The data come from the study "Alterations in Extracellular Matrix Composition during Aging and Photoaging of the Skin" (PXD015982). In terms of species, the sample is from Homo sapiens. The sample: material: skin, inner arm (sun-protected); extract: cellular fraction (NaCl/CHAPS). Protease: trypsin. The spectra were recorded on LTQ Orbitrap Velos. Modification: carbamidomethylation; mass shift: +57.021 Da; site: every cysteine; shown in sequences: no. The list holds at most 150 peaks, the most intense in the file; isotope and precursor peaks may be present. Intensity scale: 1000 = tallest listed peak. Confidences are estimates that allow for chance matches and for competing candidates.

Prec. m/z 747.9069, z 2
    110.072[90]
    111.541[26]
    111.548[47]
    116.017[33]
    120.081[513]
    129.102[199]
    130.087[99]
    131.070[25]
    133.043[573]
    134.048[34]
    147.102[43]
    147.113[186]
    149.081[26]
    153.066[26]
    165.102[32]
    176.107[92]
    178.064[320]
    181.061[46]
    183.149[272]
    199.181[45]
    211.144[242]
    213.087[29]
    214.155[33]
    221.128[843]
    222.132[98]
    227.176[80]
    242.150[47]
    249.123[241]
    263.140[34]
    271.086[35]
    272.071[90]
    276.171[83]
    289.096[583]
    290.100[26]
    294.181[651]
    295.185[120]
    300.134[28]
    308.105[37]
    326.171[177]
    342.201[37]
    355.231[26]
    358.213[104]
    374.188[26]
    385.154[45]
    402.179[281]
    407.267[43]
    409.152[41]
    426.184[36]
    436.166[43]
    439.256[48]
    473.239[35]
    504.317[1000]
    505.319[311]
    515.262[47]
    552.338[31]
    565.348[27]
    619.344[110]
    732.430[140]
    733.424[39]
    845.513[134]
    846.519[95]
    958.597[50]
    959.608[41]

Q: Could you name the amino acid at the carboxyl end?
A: It is lysine (K).

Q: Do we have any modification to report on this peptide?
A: None.

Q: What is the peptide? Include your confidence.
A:
  TFCQLILDPIFK (99%)

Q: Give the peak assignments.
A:
* 120.081 = immonium F
* 129.102 = y1-H2O
* 130.087 = y1-NH3
* 133.043 = immonium C(cam)
* 134.048 = immonium C(cam) M+1
* 147.113 = y1
* 183.149 = internal PI-CO
* 199.181 = internal LI-CO
* 211.144 = internal PI
* 213.087 = internal DP
* 214.155 = internal QL-CO
* 221.128 = a2
* 222.132 = a2 M+1
* 227.176 = internal LI
* 242.150 = internal QL
* 249.123 = b2
* 276.171 = y2-H2O
* 289.096 = internal CQ
* 290.100 = internal CQ M+1
* 294.181 = y2
* 295.185 = y2 M+1
* 308.105 = internal FC
* 326.171 = internal LDP
* 342.201 = internal ILD
* 355.231 = internal QLI
* 358.213 = internal PIF
* 402.179 = internal CQL
* 407.267 = y3
* 409.152 = b3
* 436.166 = internal FCQ
* 439.256 = internal ILDP
* 473.239 = internal DPIF
* 504.317 = y4
* 505.319 = y4 M+1
* 515.262 = internal CQLI
* 619.344 = y5
* 732.430 = y6
* 845.513 = y7
* 846.519 = y7 M+1
* 958.597 = y8
* 959.608 = y8 M+1

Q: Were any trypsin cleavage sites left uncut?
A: No missed cleavages.